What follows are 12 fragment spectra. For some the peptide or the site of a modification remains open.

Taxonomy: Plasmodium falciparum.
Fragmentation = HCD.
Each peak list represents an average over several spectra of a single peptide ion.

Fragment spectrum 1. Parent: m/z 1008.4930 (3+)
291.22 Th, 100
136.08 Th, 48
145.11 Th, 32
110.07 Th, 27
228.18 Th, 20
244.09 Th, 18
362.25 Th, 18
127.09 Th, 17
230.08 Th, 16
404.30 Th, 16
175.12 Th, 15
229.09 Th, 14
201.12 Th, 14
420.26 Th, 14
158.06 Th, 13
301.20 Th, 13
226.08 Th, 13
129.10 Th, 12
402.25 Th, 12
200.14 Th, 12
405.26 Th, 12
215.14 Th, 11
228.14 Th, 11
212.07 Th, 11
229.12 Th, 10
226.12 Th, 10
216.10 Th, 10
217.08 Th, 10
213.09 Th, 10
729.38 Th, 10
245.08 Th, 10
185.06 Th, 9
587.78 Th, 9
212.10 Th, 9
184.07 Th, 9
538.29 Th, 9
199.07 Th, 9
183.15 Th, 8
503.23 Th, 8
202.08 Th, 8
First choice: (+144.10)-NEDNS(+79.97)SK(+144.10)ELIGVVIMENEYEAK(+144.10) - 0.40 / (+144.10)-NEDNSS(+79.97)K(+144.10)ELIGVVIMENEYEAK(+144.10) - 0.20 / something else - 0.40
Peak identities, assuming the first: 291.22 [y1] | 362.25 [y2] | 503.23 [b3] | 587.78 [b8-H3PO4 2+] | 729.38 [b11-H3PO4 2+] | 136.08 [immonium Y] | 145.11 [intact tag]

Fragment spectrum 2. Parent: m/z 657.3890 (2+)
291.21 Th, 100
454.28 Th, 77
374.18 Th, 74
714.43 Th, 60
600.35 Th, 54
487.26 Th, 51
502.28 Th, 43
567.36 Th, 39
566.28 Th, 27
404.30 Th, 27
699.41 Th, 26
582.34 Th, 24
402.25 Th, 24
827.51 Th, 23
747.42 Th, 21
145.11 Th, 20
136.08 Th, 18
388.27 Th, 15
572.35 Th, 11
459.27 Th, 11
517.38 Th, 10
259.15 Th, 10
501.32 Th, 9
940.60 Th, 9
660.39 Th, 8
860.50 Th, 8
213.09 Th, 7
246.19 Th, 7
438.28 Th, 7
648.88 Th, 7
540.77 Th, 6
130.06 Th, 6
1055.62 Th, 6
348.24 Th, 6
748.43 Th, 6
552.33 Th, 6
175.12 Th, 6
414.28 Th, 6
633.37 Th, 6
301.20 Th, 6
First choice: (+144.10)-NDLIFLYK(+144.10) - 0.99
Peak identities: 291.21 [y1] | 454.28 [y2] | 567.36 [y3] | 714.43 [y4] | 827.51 [y5] | 940.60 [y6] | 1055.62 [y7] | 259.15 [b1] | 374.18 [b2] | 487.26 [b3] | 600.35 [b4] | 747.42 [b5] | 860.50 [b6] | 582.34 [b4-H2O] | 459.27 [a3] | 572.35 [a4] | 648.88 [prec-NH3 2+] | 136.08 [immonium Y] | 145.11 [intact tag] | 748.43 [b5 isotope]

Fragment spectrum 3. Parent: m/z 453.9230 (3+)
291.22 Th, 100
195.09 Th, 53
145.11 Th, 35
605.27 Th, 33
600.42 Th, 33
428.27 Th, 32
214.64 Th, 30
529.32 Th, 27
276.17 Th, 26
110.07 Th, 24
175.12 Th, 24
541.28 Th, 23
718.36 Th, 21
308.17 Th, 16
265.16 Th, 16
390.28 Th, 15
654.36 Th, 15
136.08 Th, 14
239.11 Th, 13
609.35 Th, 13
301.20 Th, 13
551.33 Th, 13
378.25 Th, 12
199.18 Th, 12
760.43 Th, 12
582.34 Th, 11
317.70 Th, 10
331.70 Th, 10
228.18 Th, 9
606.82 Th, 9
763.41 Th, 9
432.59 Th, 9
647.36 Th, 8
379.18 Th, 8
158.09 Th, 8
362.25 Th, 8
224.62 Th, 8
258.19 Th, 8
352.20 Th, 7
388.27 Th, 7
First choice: (+144.10)-M(+15.99)SPELLTHK(+144.10) - 0.99
Peak identities: 291.22 [y1] | 428.27 [y2] | 214.64 [y2 2+] | 529.32 [y3] | 265.16 [y3 2+] | 378.25 [y5 2+] | 379.18 [b2] | 605.27 [b4] | 718.36 [b5] | 541.28 [b4-CH4SO] | 654.36 [b5-CH4SO] | 432.59 [prec-CH4SO 3+] | 239.11 [internal TH] | 352.20 [internal LTH] | 110.07 [immonium H] | 145.11 [intact tag]

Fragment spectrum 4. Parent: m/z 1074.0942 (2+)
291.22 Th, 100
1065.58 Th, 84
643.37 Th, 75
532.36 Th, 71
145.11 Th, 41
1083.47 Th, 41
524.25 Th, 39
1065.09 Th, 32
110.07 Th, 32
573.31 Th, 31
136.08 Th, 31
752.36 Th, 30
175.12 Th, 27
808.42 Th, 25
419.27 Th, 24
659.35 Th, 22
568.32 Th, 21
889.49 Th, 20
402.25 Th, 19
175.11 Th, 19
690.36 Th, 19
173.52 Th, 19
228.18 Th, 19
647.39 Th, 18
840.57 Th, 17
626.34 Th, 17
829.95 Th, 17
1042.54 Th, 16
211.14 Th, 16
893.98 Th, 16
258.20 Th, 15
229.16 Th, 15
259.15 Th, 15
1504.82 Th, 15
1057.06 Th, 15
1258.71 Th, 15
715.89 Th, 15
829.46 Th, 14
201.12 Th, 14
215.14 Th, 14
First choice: (+144.10)-NRLDQLFNINQDLQK(+144.10) - 0.99
Peak identities: 291.22 [y1] | 419.27 [y2] | 532.36 [y3] | 647.39 [y4] | 889.49 [y6] | 1504.82 [y11] | 259.15 [b1] | 643.37 [b4] | 573.31 [b8 2+] | 1258.71 [b9] | 808.42 [b12 2+] | 402.25 [y2-NH3] | 626.34 [b4-NH3] | 1065.09 [prec-H2O 2+] | 1065.58 [prec-NH3 2+] | 145.11 [intact tag]

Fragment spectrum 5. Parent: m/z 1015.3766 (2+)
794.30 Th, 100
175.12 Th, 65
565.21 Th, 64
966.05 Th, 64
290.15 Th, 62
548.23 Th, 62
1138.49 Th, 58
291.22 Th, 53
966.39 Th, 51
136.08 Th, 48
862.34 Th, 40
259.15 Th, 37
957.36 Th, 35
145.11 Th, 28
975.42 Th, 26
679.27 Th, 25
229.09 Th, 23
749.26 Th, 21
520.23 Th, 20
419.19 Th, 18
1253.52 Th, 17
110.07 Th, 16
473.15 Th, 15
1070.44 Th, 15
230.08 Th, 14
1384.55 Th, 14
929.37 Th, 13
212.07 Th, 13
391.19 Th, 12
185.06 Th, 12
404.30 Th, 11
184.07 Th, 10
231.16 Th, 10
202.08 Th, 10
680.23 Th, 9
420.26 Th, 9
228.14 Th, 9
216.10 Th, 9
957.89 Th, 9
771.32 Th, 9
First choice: (+144.10)-NC(+57.02)EMDYLLS(+79.97)DC(+57.02)DDR - 0.99
Peak identities: 175.12 [y1] | 290.15 [y2] | 565.21 [y4] | 680.23 [y5] | 259.15 [b1] | 419.19 [b2] | 548.23 [b3] | 679.27 [b4] | 794.30 [b5] | 957.36 [b6] | 1070.44 [b7] | 749.26 [y6-H3PO4] | 862.34 [y7-H3PO4] | 975.42 [y8-H3PO4] | 1138.49 [y9-H3PO4] | 1253.52 [y10-H3PO4] | 1384.55 [y11-H3PO4] | 231.16 [a1] | 391.19 [a2] | 520.23 [a3] | 929.37 [a6] | 966.39 [prec-H3PO4 2+] | 136.08 [immonium Y] | 145.11 [intact tag]

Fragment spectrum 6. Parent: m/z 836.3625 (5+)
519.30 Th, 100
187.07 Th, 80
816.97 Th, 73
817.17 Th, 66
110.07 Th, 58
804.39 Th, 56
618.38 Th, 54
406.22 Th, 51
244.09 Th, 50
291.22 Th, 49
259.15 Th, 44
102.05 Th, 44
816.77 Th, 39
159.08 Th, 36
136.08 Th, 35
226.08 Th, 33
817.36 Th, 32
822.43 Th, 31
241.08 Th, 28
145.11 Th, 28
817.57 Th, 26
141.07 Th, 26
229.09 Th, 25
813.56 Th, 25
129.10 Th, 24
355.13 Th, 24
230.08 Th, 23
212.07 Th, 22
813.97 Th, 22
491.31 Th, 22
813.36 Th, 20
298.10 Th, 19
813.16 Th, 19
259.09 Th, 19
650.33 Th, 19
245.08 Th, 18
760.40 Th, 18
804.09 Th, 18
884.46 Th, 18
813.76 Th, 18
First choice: (+144.10)-NIYDEK(+144.10)DDS(+79.97)HDDNDDGDNMENHMNGIENK(+144.10)K(+144.10) - 0.55 / something else - 0.45
Peak identities: 291.22 [y1] | 259.15 [b1] | 650.33 [b4] | 816.77 [prec-H3PO4 5+] | 102.05 [immonium E] | 110.07 [immonium H] | 136.08 [immonium Y] | 145.11 [intact tag] | 816.97 [prec-H3PO4 5+ isotope] | 817.17 [prec-H3PO4 5+ 2nd isotope] | 817.36 [prec-H3PO4 5+ 3rd isotope]

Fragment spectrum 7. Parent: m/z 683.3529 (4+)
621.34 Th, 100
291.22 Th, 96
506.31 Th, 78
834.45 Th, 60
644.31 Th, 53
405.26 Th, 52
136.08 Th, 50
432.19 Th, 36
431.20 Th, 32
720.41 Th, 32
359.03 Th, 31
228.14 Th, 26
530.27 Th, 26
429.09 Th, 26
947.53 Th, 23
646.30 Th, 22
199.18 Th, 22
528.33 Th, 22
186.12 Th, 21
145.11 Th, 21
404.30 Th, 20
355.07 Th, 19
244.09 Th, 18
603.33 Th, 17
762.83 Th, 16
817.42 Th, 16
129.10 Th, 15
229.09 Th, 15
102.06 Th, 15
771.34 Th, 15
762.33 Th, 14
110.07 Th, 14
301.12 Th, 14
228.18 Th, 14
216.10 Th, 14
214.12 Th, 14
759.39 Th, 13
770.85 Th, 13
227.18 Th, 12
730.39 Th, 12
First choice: (+144.10)-NGDVNLNGNTNNEGLLINVDTNK(+144.10) - 0.90
Peak identities: 291.22 [y1] | 405.26 [y2] | 506.31 [y3] | 621.34 [y4] | 720.41 [y5] | 834.45 [y6] | 947.53 [y7] | 431.20 [b3] | 530.27 [b4] | 644.31 [b5] | 603.33 [y4-H2O] | 817.42 [y6-NH3] | 186.12 [internal VN-CO] | 199.18 [internal LL-CO] | 214.12 [internal VN] | 216.10 [internal NT] | 227.18 [internal LL] | 228.14 [internal NL] | 229.09 [internal NN] | 244.09 [internal NE] | 301.12 [internal NEG] | 102.06 [immonium E] | 145.11 [intact tag]

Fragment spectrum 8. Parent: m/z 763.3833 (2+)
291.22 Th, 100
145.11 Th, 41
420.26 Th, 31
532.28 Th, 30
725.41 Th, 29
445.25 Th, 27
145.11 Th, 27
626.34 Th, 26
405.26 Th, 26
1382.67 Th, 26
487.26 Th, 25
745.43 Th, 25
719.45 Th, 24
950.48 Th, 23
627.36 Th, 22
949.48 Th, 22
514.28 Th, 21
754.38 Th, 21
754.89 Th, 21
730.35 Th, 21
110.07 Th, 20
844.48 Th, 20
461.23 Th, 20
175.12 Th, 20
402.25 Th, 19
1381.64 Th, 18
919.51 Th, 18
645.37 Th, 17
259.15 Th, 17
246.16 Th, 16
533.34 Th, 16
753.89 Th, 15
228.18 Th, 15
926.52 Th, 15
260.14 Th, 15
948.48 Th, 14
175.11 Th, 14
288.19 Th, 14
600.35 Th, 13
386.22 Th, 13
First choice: (+144.10)-NSTC(+57.02)GPMTIEK(+144.10) - 0.99
Peak identities: 291.22 [y1] | 420.26 [y2] | 533.34 [y3] | 919.51 [y7] | 259.15 [b1] | 402.25 [y2-H2O] | 844.48 [y6-H2O] | 754.38 [prec-H2O 2+] | 145.11 [intact tag] | 754.89 [prec-H2O 2+ isotope]

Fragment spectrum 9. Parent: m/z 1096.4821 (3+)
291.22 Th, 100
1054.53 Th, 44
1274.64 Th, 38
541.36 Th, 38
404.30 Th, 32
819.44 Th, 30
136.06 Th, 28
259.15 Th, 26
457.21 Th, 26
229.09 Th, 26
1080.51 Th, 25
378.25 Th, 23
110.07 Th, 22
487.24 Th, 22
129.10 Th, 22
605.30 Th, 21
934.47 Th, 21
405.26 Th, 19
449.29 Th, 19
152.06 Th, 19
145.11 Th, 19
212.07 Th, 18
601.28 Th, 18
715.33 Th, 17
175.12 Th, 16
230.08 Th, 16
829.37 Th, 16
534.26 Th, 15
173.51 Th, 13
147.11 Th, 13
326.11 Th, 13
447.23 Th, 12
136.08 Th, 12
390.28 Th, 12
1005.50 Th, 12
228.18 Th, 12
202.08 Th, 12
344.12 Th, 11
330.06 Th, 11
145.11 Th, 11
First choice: (+144.10)-NNNNNNDNNNDNDNIC(+57.02)SNSNNNVHIK(+144.10) - 0.90
Peak identities: 291.22 [y1] | 404.30 [y2] | 541.36 [y3] | 259.15 [b1] | 487.24 [b3] | 601.28 [b4] | 715.33 [b5] | 829.37 [b6] | 344.12 [internal NND] | 457.21 [internal NDNI] | 110.07 [immonium H] | 145.11 [intact tag]

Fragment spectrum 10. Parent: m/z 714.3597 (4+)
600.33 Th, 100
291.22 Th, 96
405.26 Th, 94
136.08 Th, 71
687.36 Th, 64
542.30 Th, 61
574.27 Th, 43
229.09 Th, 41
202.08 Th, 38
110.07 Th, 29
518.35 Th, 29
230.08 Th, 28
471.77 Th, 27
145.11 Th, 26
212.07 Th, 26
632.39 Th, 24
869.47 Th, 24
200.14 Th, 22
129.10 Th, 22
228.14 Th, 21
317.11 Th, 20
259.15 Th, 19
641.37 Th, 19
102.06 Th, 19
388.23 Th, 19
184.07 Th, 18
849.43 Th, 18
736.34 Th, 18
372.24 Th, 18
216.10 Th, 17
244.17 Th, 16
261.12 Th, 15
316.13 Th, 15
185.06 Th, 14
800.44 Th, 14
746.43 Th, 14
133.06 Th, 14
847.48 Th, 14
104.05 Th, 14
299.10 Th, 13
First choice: (+144.10)-NINNISSVSNNISNDYNTNNINK(+144.10) - 0.90
Peak identities: 291.22 [y1] | 405.26 [y2] | 518.35 [y3] | 632.39 [y4] | 746.43 [y5] | 847.48 [y6] | 259.15 [b1] | 372.24 [b2] | 600.33 [b4] | 800.44 [b6] | 388.23 [y2-NH3] | 869.47 [b7-H2O] | 184.07 [internal SN-H2O] | 200.14 [internal IN-CO] | 202.08 [internal SN] | 216.10 [internal NT] | 228.14 [internal IN] | 229.09 [internal NN] | 230.08 [internal ND] | 299.10 [internal SND-H2O] | 316.13 [internal SNN] | 317.11 [internal SND] | 136.08 [immonium Y] | 145.11 [intact tag]

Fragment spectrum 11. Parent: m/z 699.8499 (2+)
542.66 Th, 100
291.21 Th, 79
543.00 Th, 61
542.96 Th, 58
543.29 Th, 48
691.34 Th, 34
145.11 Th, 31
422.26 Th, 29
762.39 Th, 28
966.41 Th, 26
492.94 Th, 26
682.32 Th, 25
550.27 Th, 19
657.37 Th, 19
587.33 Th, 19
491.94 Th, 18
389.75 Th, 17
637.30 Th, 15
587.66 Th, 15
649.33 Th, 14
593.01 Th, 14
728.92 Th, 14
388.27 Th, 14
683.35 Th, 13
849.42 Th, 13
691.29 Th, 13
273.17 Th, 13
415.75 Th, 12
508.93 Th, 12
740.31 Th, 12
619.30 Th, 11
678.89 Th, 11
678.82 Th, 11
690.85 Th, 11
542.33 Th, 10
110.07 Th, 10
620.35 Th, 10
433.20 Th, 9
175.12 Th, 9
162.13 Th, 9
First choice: (+144.10)-QYNSPNEMK(+144.10) - 0.99
Peak identities: 291.21 [y1] | 422.26 [y2] | 762.39 [y5] | 849.42 [y6] | 273.17 [b1] | 550.27 [b3] | 637.30 [b4] | 619.30 [b4-H2O] | 690.85 [prec-H2O 2+] | 145.11 [intact tag]

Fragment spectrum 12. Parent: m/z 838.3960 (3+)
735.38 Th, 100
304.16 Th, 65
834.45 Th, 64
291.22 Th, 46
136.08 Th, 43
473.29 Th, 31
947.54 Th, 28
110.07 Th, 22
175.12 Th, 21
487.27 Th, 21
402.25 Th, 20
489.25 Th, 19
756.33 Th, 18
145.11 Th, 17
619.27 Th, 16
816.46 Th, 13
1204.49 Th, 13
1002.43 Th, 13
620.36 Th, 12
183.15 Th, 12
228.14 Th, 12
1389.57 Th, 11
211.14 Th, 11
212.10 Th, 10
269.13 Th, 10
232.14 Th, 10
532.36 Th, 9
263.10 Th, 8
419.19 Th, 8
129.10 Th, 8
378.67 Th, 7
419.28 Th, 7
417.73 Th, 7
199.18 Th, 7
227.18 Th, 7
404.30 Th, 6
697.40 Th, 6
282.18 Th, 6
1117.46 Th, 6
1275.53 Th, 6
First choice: (+144.10)-SLGAFDVLLNASDYM(+15.99)HAEDER - 0.99
Peak identities: 175.12 [y1] | 304.16 [y2] | 419.19 [y3] | 619.27 [y5] | 756.33 [y6] | 378.67 [y6 2+] | 232.14 [b1] | 402.25 [b3] | 473.29 [b4] | 620.36 [b5] | 735.38 [b6] | 834.45 [b7] | 947.54 [b8] | 1002.43 [y8-CH4SO] | 1117.46 [y9-CH4SO] | 1204.49 [y10-CH4SO] | 1275.53 [y11-CH4SO] | 1389.57 [y12-CH4SO] | 199.18 [internal LL-CO] | 227.18 [internal LL] | 228.14 [internal LN] | 263.10 [internal FD] | 110.07 [immonium H] | 136.08 [immonium Y] | 145.11 [intact tag]